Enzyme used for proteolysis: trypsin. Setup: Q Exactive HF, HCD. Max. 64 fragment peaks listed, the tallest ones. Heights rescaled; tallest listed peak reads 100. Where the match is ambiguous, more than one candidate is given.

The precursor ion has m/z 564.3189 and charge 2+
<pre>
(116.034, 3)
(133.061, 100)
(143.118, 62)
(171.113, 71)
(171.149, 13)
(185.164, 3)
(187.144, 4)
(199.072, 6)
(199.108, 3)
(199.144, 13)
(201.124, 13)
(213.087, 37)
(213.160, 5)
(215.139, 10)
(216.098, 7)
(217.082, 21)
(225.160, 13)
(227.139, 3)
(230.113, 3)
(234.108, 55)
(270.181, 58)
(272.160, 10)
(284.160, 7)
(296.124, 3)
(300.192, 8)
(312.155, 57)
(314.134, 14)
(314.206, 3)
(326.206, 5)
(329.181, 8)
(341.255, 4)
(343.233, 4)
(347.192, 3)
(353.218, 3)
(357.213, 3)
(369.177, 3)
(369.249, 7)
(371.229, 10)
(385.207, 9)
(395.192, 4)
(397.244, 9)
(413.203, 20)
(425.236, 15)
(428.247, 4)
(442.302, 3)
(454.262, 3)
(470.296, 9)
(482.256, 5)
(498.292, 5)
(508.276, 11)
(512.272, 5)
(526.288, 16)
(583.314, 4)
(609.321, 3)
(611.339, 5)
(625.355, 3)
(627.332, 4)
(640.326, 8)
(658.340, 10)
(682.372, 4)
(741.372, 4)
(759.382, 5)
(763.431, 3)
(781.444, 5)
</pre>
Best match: GIVVTPDVLTN
Assignment confidence: 99%
PTMs: none
Formula: C50H86N12O17
Calculated mass: 1126.6234 Da
Mass error: -0.1 ppm
Backbone bonds with an ion: 8 of 10
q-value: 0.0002
Cleavage: one end was not made by the enzyme
Residues whose order the peaks leave open: G1-I2, P6-D7
Ions assigned: 116.034 (y1-NH3), 133.061 (y1), 143.118 (a2), 171.113 (b2), 171.149 (internal VV-CO), 185.164 (internal IV-CO), 187.144 (internal LT-CO), 199.108 (internal TP), 199.144 (internal VV), 201.124 (internal VT), 213.087 (internal PD), 213.160 (internal IV), 215.139 (internal LT), 216.098 (y2-H2O), 217.082 (y2-NH3), 234.108 (y2), 270.181 (b3), 296.124 (internal TPD-H2O), 300.192 (internal VVT), 312.155 (internal PDV), 314.134 (internal TPD), 314.206 (internal VLT), 329.181 (y3-H2O), 341.255 (a4), 347.192 (y3), 369.249 (b4), 397.244 (internal VVTP), 413.203 (internal VTPD), 425.236 (internal PDVL), 428.247 (y4-H2O), 442.302 (a5), 470.296 (b5), 526.288 (internal PDVLT), 640.326 (y6-H2O), 658.340 (y6), 682.372 (b7), 741.372 (y7-H2O), 759.382 (y7), 763.431 (b8-H2O), 781.444 (b8)